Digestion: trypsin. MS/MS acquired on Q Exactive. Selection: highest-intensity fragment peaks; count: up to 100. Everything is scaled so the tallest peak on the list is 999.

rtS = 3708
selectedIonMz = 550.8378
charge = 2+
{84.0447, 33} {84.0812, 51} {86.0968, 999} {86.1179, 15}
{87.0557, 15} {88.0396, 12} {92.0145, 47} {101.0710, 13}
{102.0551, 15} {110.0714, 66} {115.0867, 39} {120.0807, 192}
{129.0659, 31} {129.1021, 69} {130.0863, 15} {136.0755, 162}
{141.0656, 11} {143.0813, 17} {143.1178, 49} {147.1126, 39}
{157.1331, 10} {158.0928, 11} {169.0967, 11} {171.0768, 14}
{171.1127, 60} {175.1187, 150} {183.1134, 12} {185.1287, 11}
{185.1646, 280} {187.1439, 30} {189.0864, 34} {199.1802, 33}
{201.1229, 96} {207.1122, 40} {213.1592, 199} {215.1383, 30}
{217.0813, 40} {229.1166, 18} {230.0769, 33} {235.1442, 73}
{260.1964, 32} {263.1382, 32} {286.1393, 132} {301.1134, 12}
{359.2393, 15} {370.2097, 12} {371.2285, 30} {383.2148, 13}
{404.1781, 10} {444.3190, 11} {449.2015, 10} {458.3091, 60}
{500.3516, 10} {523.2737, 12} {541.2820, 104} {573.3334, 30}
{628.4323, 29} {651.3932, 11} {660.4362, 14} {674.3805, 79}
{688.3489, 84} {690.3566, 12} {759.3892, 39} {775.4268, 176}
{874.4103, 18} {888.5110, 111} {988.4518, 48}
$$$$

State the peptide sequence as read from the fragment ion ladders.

A precursor at m/z 550.8378 with charge 2+ means a neutral mass of 1099.661 Da.

y-ion series, C-terminus onward, starting at 19.018 (water plus a proton):
y1 175.1187: +156.1009 = R
y3 359.2393: +184.1206 = a gap, perhaps A + L/I
y4 458.3091: +99.0698 = V
y5 573.3334: +115.0243 = D
y6 674.3805: +101.0471 = T
y7 775.4268: +101.0463 = T
y8 888.5110: +113.0842 = L/I
Spacing between the final y ion and MH+: 212.16 = a gap, perhaps L/I + V

The steps fix [212.16]LTTDV[184.1206]R, where a mass stands for residues that they leave open. Read L as L or I.

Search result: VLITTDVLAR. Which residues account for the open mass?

212.16 = VL (calculated 212.152)
184.1206 = LA (calculated 184.121)
Total: 1099.660 Da calculated, 1099.661 Da from the precursor.

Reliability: 99%
Fragment assignments: 175.1187: y1, 359.2393: y3, 458.3091: y4, 573.3334: y5, 674.3805: y6, 775.4268: y7, 888.5110: y8, 213.1592: b2, 158.0928: y1-NH3, 185.1646: a2, 157.1331: int(LA-CO), 185.1287: int(LA), 187.1439: int(IT-CO), 189.0864: int(TD-CO), 215.1383: int(IT), 217.0813: int(TD), 86.0968: imm L/I, 88.0396: imm D
Further peaks fit a co-eluting peptide: LGDIYVNDAFGTAHR [z=3] - 171.1127: b2, 286.1393: b3, 383.2148: y3, 541.2820: y5, 688.3489: y6, 759.3892: y7, 874.4103: y8, 988.4518: y9